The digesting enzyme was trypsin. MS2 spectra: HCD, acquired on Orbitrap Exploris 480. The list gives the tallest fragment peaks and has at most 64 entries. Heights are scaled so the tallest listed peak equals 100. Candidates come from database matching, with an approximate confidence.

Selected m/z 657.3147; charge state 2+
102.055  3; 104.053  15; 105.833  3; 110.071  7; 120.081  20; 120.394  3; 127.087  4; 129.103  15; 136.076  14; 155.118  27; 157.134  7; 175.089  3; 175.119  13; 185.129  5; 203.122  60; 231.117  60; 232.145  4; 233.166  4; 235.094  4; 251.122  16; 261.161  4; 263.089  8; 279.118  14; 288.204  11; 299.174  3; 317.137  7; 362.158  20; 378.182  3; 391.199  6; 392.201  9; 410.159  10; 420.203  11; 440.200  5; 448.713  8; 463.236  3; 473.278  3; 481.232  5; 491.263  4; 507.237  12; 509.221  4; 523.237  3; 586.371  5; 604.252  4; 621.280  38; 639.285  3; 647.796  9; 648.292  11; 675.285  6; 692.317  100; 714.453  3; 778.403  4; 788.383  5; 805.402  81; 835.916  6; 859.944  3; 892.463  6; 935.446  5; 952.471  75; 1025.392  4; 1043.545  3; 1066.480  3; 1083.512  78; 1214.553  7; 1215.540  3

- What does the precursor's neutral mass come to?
  1312.615 Da, obtained as 2 × (m/z − 1.00728).

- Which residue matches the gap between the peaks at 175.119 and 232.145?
  Spacing 57.026 -> glycine (G), residue mass 57.021.

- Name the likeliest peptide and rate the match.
  VMMFLANSGMGR
Estimated confidence: secure, 99%
Close rivals: none found

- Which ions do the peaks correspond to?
  immonium M at 104.05; immonium F at 120.08; internal LA-CO at 157.13; y1 at 175.12; internal LA at 185.13; a2 at 203.12; b2 at 231.12; y2 at 232.15; internal FL-CO at 233.17; internal MM-CO at 235.09; internal MF-CO at 251.12; internal FL at 261.16; internal MM at 263.09; internal MF at 279.12; internal LAN at 299.17; b3 at 362.16; internal MFL at 392.20; internal MMF at 410.16; y4 at 420.20; internal MFLA at 463.24; y5 at 507.24; y6-NH3 at 604.25; y6 at 621.28; y7-NH3 at 675.29; y7 at 692.32; y8 at 805.40; y9-NH3 at 935.45; y9 at 952.47; y10-NH3 at 1066.48; y10 at 1083.51; y11 at 1214.55